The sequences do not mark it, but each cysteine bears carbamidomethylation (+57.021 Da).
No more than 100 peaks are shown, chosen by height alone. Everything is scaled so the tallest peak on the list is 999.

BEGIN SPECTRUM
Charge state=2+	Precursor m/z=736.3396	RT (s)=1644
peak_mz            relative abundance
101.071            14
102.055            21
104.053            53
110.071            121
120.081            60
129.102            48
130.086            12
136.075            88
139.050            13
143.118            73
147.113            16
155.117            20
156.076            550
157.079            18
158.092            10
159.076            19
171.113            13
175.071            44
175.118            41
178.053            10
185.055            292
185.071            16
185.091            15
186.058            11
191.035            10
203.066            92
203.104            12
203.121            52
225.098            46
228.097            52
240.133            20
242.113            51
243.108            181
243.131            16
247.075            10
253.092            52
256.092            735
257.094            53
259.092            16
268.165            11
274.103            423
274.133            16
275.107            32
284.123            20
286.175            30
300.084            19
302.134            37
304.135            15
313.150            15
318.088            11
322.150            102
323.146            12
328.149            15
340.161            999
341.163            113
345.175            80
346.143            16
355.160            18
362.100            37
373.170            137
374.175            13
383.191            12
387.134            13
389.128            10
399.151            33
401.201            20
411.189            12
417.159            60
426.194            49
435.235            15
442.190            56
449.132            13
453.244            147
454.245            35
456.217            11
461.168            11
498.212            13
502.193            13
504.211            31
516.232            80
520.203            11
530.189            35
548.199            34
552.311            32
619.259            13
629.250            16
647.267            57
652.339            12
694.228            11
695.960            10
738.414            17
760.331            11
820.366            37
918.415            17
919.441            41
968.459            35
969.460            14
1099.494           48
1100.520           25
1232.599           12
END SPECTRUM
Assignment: DSAVMDDSVVIPSH - 99%
Modifications: none
Monoisotopic mass: 1470.6661 Da
Bond coverage: 10 of 13
Protein's organism: Homo sapiens
Observed mass: 1470.665 Da
Residues whose order the peaks leave open: D1-S2, S8-V9
Annotated peaks:
* 104.05 = immonium M
* 110.07 = immonium H
* 143.12 = internal AV-CO
* 156.08 = y1
* 157.08 = y1 isotope
* 159.08 = internal SA
* 171.11 = internal AV
* 175.07 = a2
* 185.06 = b2-H2O
* 185.09 = internal PS
* 186.06 = b2-H2O isotope
* 203.07 = b2
* 225.10 = y2-H2O
* 243.11 = y2
* 247.08 = internal MD
* 256.09 = b3-H2O
* 257.09 = b3-H2O isotope
* 268.17 = internal SVV-H2O
* 274.10 = b3
* 275.11 = b3 isotope
* 284.12 = internal DSV-H2O
* 286.18 = internal SVV
* 302.13 = internal DSV
* 322.15 = y3-H2O
* 340.16 = y3
* 341.16 = y3 isotope
* 345.18 = a4
* 346.14 = internal VMD
* 355.16 = b4-H2O
* 362.10 = internal MDD
* 373.17 = b4
* 374.18 = b4 isotope
* 401.20 = internal DSVV
* 417.16 = internal DDSV
* 435.24 = y4-H2O
* 449.13 = internal MDDS
* 453.24 = y4
* 454.25 = y4 isotope
* 461.17 = internal VMDD
* 504.21 = b5
* 552.31 = y5
* 738.41 = y7
* 968.46 = y9
* 969.46 = y9 isotope

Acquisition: The sample comes from Homo sapiens. Brain homogenized in SDS buffer, ultracentrifuged; pellet solubilized in formic acid; reduced, alkylated, trypsin digested; ERLIC (amine column) fractionation into ~26 fractions; nano C18 LC on Q Exactive, data-dependent HCD top10. Experimental condition: run type: fraction series; material: post-mortem brain tissue; clinical group: dementia; fraction: ERLIC fraction 16. The fragmentation method was HCD.